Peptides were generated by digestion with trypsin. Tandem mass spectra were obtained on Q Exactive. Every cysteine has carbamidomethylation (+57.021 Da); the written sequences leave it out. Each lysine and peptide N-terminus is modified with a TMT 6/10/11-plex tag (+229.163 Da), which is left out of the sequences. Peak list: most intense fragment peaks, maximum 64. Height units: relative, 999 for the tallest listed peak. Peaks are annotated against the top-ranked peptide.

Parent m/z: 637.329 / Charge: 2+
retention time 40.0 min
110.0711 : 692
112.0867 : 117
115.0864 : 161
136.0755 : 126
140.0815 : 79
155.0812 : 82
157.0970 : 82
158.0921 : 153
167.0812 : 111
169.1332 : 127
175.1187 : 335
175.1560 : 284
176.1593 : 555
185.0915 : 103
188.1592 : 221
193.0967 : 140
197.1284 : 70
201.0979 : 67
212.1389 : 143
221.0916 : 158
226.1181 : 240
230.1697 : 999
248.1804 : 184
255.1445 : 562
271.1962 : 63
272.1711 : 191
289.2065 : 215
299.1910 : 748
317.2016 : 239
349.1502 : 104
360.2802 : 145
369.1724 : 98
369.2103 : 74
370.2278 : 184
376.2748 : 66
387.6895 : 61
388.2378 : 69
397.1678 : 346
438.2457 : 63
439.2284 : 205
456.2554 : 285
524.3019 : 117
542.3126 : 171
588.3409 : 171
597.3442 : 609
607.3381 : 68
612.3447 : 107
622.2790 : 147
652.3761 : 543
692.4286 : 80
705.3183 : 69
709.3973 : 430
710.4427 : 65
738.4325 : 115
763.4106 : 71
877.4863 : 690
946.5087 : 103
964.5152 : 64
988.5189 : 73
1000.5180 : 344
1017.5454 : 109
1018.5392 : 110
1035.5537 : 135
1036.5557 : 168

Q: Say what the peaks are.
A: y1+ +R 175.1187; y2+ +P 272.1711; y4+ +PS 456.2554; y6+ +PV 652.3761; y8+ +PQ 877.4863; b1+ +S(ph) 397.1678; b3+ +PQ 622.2790; y1-NH3+ 158.0921; y2-NH3+ 255.1445; y4-H2O+ 438.2457; y4-NH3+ 439.2284; y7-NH3+ 763.4106; b3-H3PO4+ 524.3019; a1+ 369.1724; precursor-H3PO4++ 588.3409; R-NH3 immonium 112.0867; intact tag 230.1697

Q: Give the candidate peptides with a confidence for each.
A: S(ph)PQPVPSPR (confidence 0.99)

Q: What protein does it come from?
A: Histone acetyltransferase p300 (EP300, Q09472), residues 2309 to 2317.

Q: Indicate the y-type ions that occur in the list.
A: y1, y2, y4, y6 and y8.

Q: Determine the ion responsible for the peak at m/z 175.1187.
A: The peak at m/z 175.1187 comes from y1+, that is, the last residue (R), charge 1+.

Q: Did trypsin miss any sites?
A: No.